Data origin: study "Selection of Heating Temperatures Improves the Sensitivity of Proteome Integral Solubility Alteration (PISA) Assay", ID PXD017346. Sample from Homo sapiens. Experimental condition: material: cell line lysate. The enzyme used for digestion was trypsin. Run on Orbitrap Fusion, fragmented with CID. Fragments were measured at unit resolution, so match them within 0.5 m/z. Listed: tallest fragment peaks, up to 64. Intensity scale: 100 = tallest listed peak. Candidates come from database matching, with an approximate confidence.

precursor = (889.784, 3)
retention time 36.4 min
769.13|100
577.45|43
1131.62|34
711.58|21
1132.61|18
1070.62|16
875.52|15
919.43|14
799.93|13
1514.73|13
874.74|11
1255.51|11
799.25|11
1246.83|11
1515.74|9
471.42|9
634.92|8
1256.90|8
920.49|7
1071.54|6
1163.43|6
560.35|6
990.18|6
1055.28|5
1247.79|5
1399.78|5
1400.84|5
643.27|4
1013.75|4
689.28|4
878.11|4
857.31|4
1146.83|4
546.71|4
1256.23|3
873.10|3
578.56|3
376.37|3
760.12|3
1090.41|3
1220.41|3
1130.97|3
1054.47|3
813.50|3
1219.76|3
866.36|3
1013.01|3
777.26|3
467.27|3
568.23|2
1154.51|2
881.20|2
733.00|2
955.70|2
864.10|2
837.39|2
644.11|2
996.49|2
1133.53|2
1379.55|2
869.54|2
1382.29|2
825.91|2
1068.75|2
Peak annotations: no ion series assigned
Proposed peptides: unidentified